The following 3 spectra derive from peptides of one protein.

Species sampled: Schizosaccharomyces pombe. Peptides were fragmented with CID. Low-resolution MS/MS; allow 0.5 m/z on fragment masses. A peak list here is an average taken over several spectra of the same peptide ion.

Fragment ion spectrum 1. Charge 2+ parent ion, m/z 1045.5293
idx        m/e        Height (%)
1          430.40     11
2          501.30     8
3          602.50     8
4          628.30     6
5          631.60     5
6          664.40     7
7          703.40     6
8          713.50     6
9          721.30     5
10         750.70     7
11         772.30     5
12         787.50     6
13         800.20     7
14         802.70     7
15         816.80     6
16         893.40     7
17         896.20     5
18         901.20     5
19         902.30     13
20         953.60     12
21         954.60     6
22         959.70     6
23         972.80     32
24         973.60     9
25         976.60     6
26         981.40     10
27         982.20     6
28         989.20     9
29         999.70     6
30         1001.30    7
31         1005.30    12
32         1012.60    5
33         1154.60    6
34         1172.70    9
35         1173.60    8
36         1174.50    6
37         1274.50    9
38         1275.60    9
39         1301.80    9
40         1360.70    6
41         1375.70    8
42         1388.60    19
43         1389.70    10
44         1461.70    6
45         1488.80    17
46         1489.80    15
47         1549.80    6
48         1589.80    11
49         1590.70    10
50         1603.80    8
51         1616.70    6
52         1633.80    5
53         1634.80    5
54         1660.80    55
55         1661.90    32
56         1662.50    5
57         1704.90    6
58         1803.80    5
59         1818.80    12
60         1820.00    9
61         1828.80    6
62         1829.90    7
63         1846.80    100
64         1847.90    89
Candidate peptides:
#1 LANSTSQSEEARTITAWPK 0.99
Labelled peaks:
430.40,y3
501.30,y4
602.50,y5
772.30,b8-NH3
802.70,y14 2+
953.60,y17 2+
972.80,y8 or b18 2+
989.20,y18 2+
1154.60,y10-H2O
1172.70,y10
1173.60,y10 M+1
1274.50,b12
1275.60,b12 M+1
1301.80,y11
1375.70,b13
1388.60,y12
1389.70,y12 M+1
1488.80,b14
1489.80,b14 M+1
1589.80,b15
1590.70,b15 M+1
1603.80,y14
1660.80,b16
1661.90,b16 M+1
1704.90,y15
1828.80,b17-H2O
1846.80,b17
1847.90,b17 M+1

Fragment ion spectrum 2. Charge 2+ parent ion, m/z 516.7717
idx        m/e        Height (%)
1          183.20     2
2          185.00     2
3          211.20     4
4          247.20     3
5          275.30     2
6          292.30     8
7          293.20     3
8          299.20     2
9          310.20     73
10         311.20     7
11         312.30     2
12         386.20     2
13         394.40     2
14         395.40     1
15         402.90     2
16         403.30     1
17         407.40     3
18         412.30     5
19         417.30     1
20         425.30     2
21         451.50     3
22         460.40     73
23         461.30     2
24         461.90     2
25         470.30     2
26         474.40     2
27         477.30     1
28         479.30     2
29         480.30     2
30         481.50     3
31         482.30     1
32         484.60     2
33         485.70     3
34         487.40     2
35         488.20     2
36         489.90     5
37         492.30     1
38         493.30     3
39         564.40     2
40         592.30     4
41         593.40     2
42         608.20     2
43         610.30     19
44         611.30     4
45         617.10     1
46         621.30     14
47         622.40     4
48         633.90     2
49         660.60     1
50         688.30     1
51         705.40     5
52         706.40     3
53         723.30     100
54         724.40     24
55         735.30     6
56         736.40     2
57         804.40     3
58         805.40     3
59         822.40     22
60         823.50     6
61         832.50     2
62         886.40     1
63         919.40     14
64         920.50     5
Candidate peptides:
#1 IPSNPVDYK 0.99
Labelled peaks:
211.20,b2
292.30,y2-H2O
310.20,y2
412.30,b4
425.30,y3
460.40,y8 2+
608.20,b6
621.30,y5
622.40,y5 M+1
705.40,b7-H2O
723.30,b7
724.40,b7 M+1
735.30,y6
736.40,y6 M+1
804.40,y7-H2O
822.40,y7
823.50,y7 M+1
919.40,y8
920.50,y8 M+1

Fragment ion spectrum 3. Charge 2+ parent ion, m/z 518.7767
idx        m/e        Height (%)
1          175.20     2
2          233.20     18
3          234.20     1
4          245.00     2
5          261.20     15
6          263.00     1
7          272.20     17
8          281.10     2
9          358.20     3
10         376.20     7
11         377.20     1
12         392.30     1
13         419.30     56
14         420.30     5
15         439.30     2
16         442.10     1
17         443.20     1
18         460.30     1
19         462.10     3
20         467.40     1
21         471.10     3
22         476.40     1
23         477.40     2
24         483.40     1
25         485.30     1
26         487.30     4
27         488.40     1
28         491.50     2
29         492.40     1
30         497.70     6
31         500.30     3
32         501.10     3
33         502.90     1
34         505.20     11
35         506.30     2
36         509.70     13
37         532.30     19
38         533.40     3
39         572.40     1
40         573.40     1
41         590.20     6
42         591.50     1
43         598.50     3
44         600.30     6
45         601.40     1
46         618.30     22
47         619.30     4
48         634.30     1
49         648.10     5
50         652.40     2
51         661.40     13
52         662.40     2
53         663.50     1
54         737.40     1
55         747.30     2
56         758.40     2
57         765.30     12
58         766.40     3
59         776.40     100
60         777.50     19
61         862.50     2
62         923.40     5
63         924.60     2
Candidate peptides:
#1 LFDEIFPR 0.99
Labelled peaks:
233.20,a2
261.20,b2
272.20,y2
358.20,b3-H2O
376.20,b3
377.20,b3 M+1
419.30,y3
420.30,y3 M+1
487.30,b4-H2O
488.40,b4-H2O M+1
505.20,b4
506.30,b4 M+1
509.70,precursor-H2O 2+
532.30,y4
533.40,y4 M+1
600.30,b5-H2O
601.40,b5-H2O M+1
618.30,b5
619.30,b5 M+1
661.40,y5
662.40,y5 M+1
747.30,b6-H2O
765.30,b6
766.40,b6 M+1
776.40,y6
777.50,y6 M+1
923.40,y7
924.60,y7 M+1

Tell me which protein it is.
Probable asparagine synthetase [glutamine-hydrolyzing] (asn1, P78753).

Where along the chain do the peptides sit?
IPSNPVDYK (204-212), LANSTSQSEEARTITAWPK (256-274), LFDEIFPR (516-523).

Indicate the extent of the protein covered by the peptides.
Covered: 36 of 557 residues = 6%.